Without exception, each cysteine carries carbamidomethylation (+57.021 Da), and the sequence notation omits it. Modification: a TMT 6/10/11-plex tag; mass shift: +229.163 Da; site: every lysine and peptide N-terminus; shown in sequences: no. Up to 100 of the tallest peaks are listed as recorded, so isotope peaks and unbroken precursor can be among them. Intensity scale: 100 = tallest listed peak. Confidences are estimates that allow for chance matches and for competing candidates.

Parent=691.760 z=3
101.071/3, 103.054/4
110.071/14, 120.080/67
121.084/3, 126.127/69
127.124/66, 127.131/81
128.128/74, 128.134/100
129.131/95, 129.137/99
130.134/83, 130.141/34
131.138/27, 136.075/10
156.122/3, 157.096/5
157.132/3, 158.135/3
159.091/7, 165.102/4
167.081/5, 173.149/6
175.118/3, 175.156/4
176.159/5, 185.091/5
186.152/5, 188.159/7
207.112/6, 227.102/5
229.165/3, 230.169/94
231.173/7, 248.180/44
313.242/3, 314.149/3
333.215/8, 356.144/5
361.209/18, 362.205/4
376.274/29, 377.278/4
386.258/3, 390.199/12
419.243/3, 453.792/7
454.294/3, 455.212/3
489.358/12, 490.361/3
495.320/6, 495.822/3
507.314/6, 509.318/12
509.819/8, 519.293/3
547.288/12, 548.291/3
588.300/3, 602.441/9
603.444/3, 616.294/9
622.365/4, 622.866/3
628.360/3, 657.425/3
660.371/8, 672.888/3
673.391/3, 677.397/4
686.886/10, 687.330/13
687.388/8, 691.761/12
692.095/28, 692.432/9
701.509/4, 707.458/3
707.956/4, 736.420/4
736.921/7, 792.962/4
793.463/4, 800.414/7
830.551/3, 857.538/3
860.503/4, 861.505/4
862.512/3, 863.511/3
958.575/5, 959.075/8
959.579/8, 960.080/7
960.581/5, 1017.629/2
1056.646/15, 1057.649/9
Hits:
#1 MWLKPEEVLLK, very strong
PTMs: only the fixed ones; Molecular formula: C90[13C]12H168N17[15N]3O22S; Monoisotopic mass: 2072.2676 Da; Cleavages seen: 9 of 10; Precursor neutral mass: 2072.258 Da; Order not fixed by the main ion series: P5-E6
Interpreted peaks: 126.127 tag reporter, 127.124 tag reporter, 127.131 tag reporter, 128.128 tag reporter, 128.134 tag reporter, 129.131 tag reporter, 129.137 tag reporter, 130.134 tag reporter, 130.141 tag reporter, 131.138 tag reporter, 159.091 immonium W, 230.169 tag ion, 231.173 tag ion+i, 333.215 a1, 356.144 int PEE, 361.209 b1, 376.274 y1, 377.278 y1+i, 455.212 int PEEV, 489.358 y2, 490.361 y2+i, 509.318 b4(2+), 509.819 b4(2+)+i, 519.293 a2, 547.288 b2, 548.291 b2+i, 602.441 y3, 603.444 y3+i, 622.365 b6(2+), 622.866 b6(2+)+i, 657.425 int WLK, 660.371 b3, 686.886 b7(2+), 687.388 b7(2+)+i, 691.761 prec(3+), 692.095 prec(3+)+i, 692.432 prec(3+)+2i, 701.509 y4, 707.458 y8(2+), 707.956 y8(2+)+i, 736.420 b8(2+), 736.921 b8(2+)+i, 792.962 b9(2+), 793.463 b9(2+)+i, 830.551 y5, 1017.629 b4, 1056.646 y7, 1057.649 y7+i

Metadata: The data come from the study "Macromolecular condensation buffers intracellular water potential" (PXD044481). The analysed material came from Mus musculus. The peptides result from digestion with trypsin. Fragmentation by HCD; spectra measured on Q Exactive.